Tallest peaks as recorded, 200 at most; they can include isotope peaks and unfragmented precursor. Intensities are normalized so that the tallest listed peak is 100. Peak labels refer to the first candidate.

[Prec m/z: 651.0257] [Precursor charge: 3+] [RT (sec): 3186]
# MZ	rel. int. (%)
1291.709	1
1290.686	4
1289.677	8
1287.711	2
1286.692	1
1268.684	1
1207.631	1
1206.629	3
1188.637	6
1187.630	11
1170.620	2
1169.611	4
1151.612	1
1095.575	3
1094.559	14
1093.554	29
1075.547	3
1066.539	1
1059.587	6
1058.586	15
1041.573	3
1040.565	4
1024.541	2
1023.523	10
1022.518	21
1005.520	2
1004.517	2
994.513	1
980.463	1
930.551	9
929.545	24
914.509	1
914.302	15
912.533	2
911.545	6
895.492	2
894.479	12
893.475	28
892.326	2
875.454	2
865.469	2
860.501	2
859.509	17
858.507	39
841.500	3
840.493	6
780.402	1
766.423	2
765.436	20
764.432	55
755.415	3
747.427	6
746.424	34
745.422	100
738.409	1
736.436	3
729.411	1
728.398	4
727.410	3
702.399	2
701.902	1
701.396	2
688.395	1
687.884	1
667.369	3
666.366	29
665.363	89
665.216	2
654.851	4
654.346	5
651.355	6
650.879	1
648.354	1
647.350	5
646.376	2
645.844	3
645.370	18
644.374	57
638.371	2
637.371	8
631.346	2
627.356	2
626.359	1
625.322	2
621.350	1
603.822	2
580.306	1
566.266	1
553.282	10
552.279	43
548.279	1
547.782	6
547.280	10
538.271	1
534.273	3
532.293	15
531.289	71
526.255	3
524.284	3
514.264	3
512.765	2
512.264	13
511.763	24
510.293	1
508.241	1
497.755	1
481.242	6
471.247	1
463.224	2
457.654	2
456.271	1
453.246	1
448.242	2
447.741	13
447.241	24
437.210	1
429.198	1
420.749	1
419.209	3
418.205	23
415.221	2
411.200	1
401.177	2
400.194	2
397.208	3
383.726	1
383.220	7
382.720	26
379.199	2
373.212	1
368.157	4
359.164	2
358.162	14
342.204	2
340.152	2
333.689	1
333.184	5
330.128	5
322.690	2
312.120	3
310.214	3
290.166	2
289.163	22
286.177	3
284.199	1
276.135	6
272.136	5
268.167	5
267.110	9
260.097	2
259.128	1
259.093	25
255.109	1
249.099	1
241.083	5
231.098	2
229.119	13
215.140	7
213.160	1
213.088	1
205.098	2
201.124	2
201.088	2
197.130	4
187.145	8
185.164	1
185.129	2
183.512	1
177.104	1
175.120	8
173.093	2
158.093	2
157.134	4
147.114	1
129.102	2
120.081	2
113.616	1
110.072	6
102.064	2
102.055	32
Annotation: 175.120 y1 | 289.163 y2 | 418.205 y3 | 531.289 y4 | 644.374 y5 | 322.690 y5^2+ | 745.422 y6 | 373.212 y6^2+ | 858.507 y7 | 929.545 y8 | 1058.586 y9 | 1187.630 y10 | 1286.692 y11 | 267.110 b2 | 368.157 b3 | 481.242 b4 | 552.279 b5 | 665.363 b6 | 333.184 b6^2+ | 764.432 b7 | 382.720 b7^2+ | 893.475 b8 | 447.241 b8^2+ | 1022.518 b9 | 511.763 b9^2+ | 1093.554 b10 | 547.280 b10^2+ | 1206.629 b11 | 603.822 b11^2+ | 654.346 b12^2+ | 158.093 y1-NH3 | 272.136 y2-NH3 | 400.194 y3-H2O | 401.177 y3-NH3 | 514.264 y4-NH3 | 626.359 y5-H2O | 727.410 y6-H2O | 728.398 y6-NH3 | 840.493 y7-H2O | 420.749 y7-H2O^2+ | 456.271 y8-H2O^2+ | 1169.611 y10-H2O | 1268.684 y11-H2O | 249.099 b2-H2O | 534.273 b5-H2O | 647.350 b6-H2O | 1075.547 b10-H2O | 538.271 b10-H2O^2+ | 1289.677 b12-H2O | 453.246 a4 | 524.284 a5 | 637.371 a6 | 736.436 a7 | 157.134 internal-LA-CO | 173.093 internal-EA-CO | 185.129 internal-LA | 185.164 internal-IV-CO | 187.145 internal-TL-CO | 197.130 internal-TL-H2O | 201.088 internal-EA | 201.124 internal-VE-CO | 213.088 internal-ET-H2O | 213.160 internal-IV | 215.140 internal-TL | 229.119 internal-VE | 231.098 internal-ET | 241.083 internal-EE-H2O | 259.093 internal-EE | 268.167 internal-TLA-H2O | 284.199 internal-AIV | 286.177 internal-TLA | 312.120 internal-EEA-H2O | 330.128 internal-EEA | 340.152 internal-VEE-H2O | 342.204 internal-IVE | 358.162 internal-VEE | 415.221 internal-ETLA | 429.198 internal-VEEA | 471.247 internal-IVEE | 102.055 E immonium | 110.072 H immonium | 260.097 internal-EE isotope | 290.166 y2 isotope | 359.164 internal-VEE isotope | 383.220 b7^2+ isotope | 419.209 y3 isotope | 447.741 b8^2+ isotope | 448.242 b8^2+ 2nd isotope | 512.264 b9^2+ isotope | 512.765 b9^2+ 2nd isotope | 532.293 y4 isotope | 547.782 b10^2+ isotope | 548.279 b10^2+ 2nd isotope | 553.282 b5 isotope | 638.371 a6 isotope | 648.354 b6-H2O isotope | 654.851 b12^2+ isotope | 666.366 b6 isotope | 667.369 b6 2nd isotope | 746.424 y6 isotope | 747.427 y6 2nd isotope | 765.436 b7 isotope | 841.500 y7-H2O isotope | 859.509 y7 isotope | 894.479 b8 isotope | 930.551 y8 isotope | 1023.523 b9 isotope | 1059.587 y9 isotope | 1094.559 b10 isotope | 1170.620 y10-H2O isotope | 1188.637 y10 isotope | 1207.631 b11 isotope | 1290.686 b12-H2O isotope
Candidates, best first:
1. HETLAIVEEALTIIENR (99%)
Modified residues: none | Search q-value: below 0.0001 | From protein: Small ribosomal subunit protein uS7 (rps7, Q6LXI3) | Species: Methanococcus maripaludis | Residues whose order the peaks leave open: H1-E2

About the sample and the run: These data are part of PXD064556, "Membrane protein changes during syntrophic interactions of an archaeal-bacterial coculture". Species in the dataset: Nitratidesulfovibrio vulgaris str. Hildenborough and Methanococcus maripaludis S2. The sample: treatment: monoculture; material: whole cells; medium: CCMA medium, anaerobic, 37 °C; time: stationary phase. The digestion used trypsin. The instrument was Orbitrap Exploris 480, and the fragmentation method was HCD.